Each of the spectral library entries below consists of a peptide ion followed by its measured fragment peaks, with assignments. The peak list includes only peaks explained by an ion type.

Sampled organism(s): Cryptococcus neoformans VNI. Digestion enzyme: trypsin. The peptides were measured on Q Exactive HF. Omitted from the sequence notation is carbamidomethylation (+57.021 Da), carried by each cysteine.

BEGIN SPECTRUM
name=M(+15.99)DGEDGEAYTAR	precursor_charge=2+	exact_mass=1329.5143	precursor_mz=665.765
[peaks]
581.3044:0.73 y5+; 564.1601:0.55 b5+; 510.2681:0.61 y4+; 449.1351:0.32 b4+; 347.2049:0.48 y3+; 320.0919:0.39 b3+; 263.0697:1.00 b2+; 175.1185:0.33 y1+
END SPECTRUM
Estimated confidence: secure

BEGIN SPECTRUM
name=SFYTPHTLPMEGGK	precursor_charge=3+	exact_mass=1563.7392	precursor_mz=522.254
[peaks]
832.4210:0.02 y8+; 731.3743:0.02 y7+; 665.8253:0.07 y12++; 656.8175:0.04 y12-H2O++; 618.2905:0.07 y6+; 533.7700:0.15 y10++; 524.7670:0.04 y10-H2O++; 485.2433:0.07 y9++;
476.2390:0.03 y9-H2O++; 265.1179:0.04 int. YT; 261.1553:0.05 y3+; 244.0929:0.02 int. EGG; 239.1138:0.02 int. HT; 237.1233:0.04 int. YT-CO; 235.1189:0.07 int. PH; 235.1073:0.16 b2+;
207.1126:1.00 a2+; 187.1076:0.02 y2-NH3+; 147.1127:0.05 y1+; 136.0756:0.15 imm(Y); 130.0862:0.02 y1-NH3+; 129.1022:0.06 y1-H2O+; 120.0809:0.20 imm(F); 110.0715:0.03 imm(H);
104.0532:0.05 imm(M); 86.0969:0.45 imm(L/I); 84.0813:0.03 imm(K-NH3); 84.0448:0.02 imm(E-H2O); 74.0605:0.02 y1++; 70.0657:0.16 imm(P); 60.0450:0.06 a1+
END SPECTRUM
Estimated confidence: secure